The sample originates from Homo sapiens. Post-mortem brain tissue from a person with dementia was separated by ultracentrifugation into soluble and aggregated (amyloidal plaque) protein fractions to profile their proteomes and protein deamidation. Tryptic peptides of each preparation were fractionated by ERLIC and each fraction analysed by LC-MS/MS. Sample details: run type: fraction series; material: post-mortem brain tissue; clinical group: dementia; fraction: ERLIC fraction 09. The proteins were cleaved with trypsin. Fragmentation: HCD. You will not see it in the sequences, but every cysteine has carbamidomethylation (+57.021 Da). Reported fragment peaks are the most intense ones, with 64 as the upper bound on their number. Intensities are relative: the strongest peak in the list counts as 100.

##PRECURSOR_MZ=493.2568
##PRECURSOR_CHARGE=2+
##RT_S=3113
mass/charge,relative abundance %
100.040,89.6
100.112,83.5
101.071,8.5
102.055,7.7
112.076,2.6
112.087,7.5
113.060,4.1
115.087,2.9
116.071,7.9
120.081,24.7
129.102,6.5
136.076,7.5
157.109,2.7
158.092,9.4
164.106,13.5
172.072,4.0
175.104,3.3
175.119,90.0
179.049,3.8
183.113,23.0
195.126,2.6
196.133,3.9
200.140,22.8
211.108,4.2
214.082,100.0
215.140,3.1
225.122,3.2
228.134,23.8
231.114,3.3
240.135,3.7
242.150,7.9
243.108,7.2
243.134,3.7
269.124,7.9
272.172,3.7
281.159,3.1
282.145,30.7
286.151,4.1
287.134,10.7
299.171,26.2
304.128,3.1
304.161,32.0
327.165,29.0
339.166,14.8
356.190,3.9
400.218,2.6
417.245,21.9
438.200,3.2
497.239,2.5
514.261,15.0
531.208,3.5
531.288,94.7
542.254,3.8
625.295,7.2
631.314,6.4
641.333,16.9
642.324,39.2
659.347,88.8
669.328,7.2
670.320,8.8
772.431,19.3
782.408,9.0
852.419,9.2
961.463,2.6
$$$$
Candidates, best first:
  (+42.01)-GNLQNLER (prob. 99%)
Modifications: acetylation on the N-terminus
Molecular formula: C40H68N14O15
Cleavages seen: 7 of 7
Observed mass: 984.499 Da
Order not shown by the fragments: none
Peak assignments: 175.119: y1+, 304.161: y2+, 417.245: y3+, 531.288: y4+, 659.347: y5+, 772.431: y6+, 100.040: b1+, 214.082: b2+, 327.165: b3+, 157.109: y1-H2O+, 158.092: y1-NH3+, 286.151: y2-H2O+, 287.134: y2-NH3+, 400.218: y3-NH3+, 514.261: y4-NH3+, 641.333: y5-H2O+, 642.324: y5-NH3+, 438.200: b4-NH3+, 299.171: a3+, 200.140: internal NL-CO, 215.140: internal LE-CO, 225.122: internal LE-H2O, 228.134: internal NL, 242.150: internal LQ, 243.108: internal QN, 243.134: internal LE, 356.190: internal NLQ, 101.071: immonium Q, 102.055: immonium E, 112.087: immonium R-NH3